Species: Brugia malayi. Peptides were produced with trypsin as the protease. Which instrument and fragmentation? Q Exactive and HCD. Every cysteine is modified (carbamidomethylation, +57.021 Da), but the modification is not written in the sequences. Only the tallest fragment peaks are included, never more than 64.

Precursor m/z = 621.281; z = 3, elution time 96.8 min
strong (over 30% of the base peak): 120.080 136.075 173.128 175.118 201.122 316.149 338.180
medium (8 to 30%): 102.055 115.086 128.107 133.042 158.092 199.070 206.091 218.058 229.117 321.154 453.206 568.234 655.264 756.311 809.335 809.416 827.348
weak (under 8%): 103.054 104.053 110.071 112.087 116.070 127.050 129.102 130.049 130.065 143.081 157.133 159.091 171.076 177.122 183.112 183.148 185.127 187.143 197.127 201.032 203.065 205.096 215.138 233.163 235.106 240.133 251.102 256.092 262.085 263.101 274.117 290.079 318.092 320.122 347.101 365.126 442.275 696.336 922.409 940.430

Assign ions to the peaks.
175.118 [y1], 338.180 [y2], 453.206 [y3], 568.234 [y4], 655.264 [y5], 756.311 [y6], 827.348 [y7], 940.430 [y8], 201.122 [b2], 316.149 [b3], 158.092 [y1-NH3], 321.154 [y2-NH3], 809.335 [y7-H2O], 183.112 [b2-H2O], 173.128 [a2], 157.133 [int LA-CO], 185.127 [int LA], 203.065 [int SD], 205.096 [int FG], 218.058 [int GC], 229.117 [int LD], 262.085 [int CE-CO], 290.079 [int CE], 318.092 [int SDD], 347.101 [int GCE], 365.126 [int FGC], 102.055 [imm. E], 112.087 [imm. R-NH3], 120.080 [imm. F], 133.042 [imm. C(cam)], 136.075 [imm. Y]

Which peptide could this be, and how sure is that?
SLDLFGCELATSDDYR (prob. 99%)

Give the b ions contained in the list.
b2 and b3.

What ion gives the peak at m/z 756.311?
At m/z 756.311 the ion is y6, which denotes the last 6 residues (TSDDYR), charge 1+.

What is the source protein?
Bm5853 (Bm5853, A0A1I9GDI3), residues 143 to 158.

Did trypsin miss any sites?
Missed sites: 0.